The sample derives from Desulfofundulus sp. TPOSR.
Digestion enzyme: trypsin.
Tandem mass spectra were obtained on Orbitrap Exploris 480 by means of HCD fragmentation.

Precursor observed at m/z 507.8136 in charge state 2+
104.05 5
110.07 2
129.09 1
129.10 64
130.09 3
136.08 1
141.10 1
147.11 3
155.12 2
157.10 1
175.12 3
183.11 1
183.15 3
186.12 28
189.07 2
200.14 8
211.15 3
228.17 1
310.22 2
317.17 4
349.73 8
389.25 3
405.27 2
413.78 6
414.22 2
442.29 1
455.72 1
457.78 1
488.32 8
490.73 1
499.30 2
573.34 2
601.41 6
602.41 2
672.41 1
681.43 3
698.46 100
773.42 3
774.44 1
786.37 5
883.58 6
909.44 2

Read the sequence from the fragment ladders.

The precursor appears at m/z 507.8136 with charge 2+; its neutral mass is 1013.613 Da.

Stepping through the y ions from the C-terminus, beginning from water plus a proton (19.018):
y1 175.12: +156.10 = R
y3 389.25: +214.13 = possibly L/I + T (order not shown)
y4 488.32: +99.07 = V
y5 601.41: +113.09 = L/I
y6 698.46: +97.05 = P
y8 883.58: +185.12 = possibly G + K (order not shown)
Last y ion to whole peptide (MH+): 131.04 = M

b series | from N-terminus | start H+ (1.007):
b2 189.07: +188.06 = possibly G + M, or S + T (order not shown)
b3 317.17: +128.10 = K
b4 414.22: +97.05 = P

The complement of y 883.58 lies 57.02 from b 189.07: G

Combined: MGKPLV[gap 214.13]R. These steps give only the mass of each gap. L is written for L/I.

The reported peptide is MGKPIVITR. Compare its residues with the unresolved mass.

214.13 = IT (calculated 214.132)
Peptide mass: 1013.606 Da (calculated).

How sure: 0.99
Annotated peaks:
M immonium 104.05
y1+ 175.12
internal-PI-CO 183.15
internal-GK 186.12
b2+ 189.07
internal-PI 211.15
internal-PIV 310.22
b3+ 317.17
y6++ 349.73
y3+ 389.25
y7-NH3++ 405.27
y7++ 413.78
b4+ 414.22
y8++ 442.29
y4+ 488.32
prec-NH3++ 499.30
y5+ 601.41
y6-NH3+ 681.43
y6+ 698.46
y8+ 883.58